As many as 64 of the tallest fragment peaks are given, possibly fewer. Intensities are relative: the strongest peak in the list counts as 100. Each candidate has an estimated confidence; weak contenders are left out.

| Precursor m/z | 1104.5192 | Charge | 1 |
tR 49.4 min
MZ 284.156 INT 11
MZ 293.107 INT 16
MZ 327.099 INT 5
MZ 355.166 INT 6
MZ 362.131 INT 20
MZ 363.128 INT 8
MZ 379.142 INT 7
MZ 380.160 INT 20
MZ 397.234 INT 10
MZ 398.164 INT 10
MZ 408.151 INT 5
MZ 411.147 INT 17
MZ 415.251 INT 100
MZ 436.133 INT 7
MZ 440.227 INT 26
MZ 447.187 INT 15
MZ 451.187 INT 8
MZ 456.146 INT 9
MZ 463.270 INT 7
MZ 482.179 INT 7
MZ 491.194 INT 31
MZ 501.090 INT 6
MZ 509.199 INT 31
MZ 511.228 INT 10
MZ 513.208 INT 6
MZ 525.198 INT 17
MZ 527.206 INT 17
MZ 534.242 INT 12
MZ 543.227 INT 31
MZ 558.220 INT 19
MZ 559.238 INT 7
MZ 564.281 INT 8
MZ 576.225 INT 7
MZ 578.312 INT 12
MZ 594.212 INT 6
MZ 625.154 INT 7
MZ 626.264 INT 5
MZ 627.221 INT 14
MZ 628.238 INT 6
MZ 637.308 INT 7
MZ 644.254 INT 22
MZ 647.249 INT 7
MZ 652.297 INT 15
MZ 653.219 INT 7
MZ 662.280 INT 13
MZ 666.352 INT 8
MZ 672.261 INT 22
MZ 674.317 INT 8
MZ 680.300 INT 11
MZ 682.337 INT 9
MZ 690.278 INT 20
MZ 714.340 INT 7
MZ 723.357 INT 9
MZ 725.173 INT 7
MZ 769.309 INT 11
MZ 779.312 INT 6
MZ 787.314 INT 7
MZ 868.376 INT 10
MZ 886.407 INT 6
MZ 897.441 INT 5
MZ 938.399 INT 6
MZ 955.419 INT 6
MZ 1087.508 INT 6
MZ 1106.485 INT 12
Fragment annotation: 284.156 int PVS, 293.107 b2, 380.160 int YFS-H2O, 397.234 y4-H2O, 398.164 int YFS, 415.251 y4, 509.199 b4-H2O, 527.206 b4, 578.312 y5, 662.280 a5, 672.261 b5-H2O, 690.278 b5, 769.309 b6-H2O, 787.314 b6, 868.376 b7-H2O, 886.407 b7, 955.419 b8-H2O, 1087.508 precursor-NH3
Possible peptides:
1) EYFSYPVSL, probability 0.99
Modifications: none | Chemical formula: C54H73N9O16 | Monoisotopic mass: 1103.5175 Da | Error: -5.1 ppm | Backbone bonds with an ion: 5 of 8 | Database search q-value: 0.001 | Protein match: Epithelial sodium channel subunit alpha (SCNN1A, P37088) | Precursor neutral mass: 1103.512 Da | Residues the ladder does not order: E1-Y2, F3-S4, S8-L9

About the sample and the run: Sample origin: Homo sapiens. Conditions of this sample: material: pleural effusion cells; clinical group: epithelioid malignant pleural mesothelioma; extract: HLA class I peptides (W6/32 immunoprecipitation). Take into account that no protease digestion was applied to these peptides. Measurements were performed with Bruker Daltonics timsTOF series as the instrument.